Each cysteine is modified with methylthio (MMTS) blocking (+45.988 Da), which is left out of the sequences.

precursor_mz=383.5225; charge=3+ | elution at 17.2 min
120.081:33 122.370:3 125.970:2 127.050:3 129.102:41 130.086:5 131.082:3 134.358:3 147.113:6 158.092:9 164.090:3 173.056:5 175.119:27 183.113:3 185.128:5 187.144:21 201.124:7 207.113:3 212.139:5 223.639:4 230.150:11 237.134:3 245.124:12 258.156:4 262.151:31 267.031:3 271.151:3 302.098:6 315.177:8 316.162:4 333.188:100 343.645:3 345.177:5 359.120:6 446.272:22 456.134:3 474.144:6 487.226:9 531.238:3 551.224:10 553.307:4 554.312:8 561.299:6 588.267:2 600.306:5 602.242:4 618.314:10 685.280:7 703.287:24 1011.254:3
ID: TKDGEGDIASR
Confidence in the match: high, 95%
Close rivals: none found
Precursor mass error: -1.1 ppm
Intensity explained: 61%
Backbone bonds with an ion: 8 of 10
Assignments: [(333.188, "y3"), (262.151, "y2"), (175.119, "y1"), (703.287, "b7"), (446.272, "y4"), (245.124, "y2-NH3"), (230.150, "b2"), (618.314, "y6"), (158.092, "y1-NH3"), (315.177, "y3-H2O"), (685.280, "b7-H2O"), (359.120, "internal-DGEG"), (302.098, "internal-DGE"), (561.299, "y5"), (212.139, "b2-H2O"), (173.056, "internal-DG"), (345.177, "b3"), (185.128, "internal-IA"), (600.306, "y6-H2O"), (223.639, "y4++"), (316.162, "y3-NH3"), (531.238, "b5"), (588.267, "b6")]

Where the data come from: The analysed material came from Marchantia polymorpha. Peptides were generated by digestion with trypsin. Data were collected with HCD fragmentation on Orbitrap Exploris 480.